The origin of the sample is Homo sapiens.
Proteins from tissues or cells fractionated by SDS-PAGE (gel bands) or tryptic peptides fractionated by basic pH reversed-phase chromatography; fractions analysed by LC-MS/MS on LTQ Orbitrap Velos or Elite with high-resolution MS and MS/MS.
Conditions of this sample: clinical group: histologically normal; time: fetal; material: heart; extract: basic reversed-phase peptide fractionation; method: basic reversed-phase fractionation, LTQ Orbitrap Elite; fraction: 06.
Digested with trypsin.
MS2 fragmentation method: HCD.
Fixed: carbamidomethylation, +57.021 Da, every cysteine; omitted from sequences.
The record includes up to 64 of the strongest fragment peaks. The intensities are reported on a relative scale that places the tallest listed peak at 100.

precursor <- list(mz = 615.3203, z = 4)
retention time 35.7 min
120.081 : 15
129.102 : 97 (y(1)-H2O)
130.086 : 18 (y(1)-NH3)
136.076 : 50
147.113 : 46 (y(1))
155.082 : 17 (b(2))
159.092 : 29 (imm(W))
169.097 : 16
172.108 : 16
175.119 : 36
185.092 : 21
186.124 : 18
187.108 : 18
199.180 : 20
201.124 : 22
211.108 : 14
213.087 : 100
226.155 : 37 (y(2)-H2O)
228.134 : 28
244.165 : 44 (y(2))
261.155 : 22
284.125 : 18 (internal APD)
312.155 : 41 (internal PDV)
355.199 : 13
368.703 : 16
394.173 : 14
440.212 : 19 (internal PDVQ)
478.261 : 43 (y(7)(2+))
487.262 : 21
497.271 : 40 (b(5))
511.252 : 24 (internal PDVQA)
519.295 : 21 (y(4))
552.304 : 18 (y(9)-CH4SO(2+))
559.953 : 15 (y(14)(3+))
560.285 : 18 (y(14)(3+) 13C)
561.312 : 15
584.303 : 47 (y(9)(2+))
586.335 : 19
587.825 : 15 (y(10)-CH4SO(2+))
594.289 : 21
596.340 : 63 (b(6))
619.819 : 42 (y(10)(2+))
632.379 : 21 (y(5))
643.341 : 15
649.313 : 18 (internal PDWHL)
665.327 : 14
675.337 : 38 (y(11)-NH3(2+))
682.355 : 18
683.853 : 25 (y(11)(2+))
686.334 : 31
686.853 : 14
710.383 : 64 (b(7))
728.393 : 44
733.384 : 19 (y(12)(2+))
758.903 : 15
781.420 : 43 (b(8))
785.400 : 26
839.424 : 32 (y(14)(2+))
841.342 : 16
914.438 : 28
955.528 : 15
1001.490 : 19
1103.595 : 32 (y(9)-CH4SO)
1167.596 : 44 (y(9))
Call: GPKVDVNAPDVQAPDWHLKM(ox)PK (near certain, 99%)
Mods: oxidation on M20; Monoisotopic mass: 2457.2475 Da; Mass error: +1.9 ppm; Bond coverage: 14 of 21; Protein match: Neuroblast differentiation-associated protein AHNAK (AHNAK, Q09666); Location: 2491-2512; Species: Homo sapiens; Neutral mass: 2457.252 Da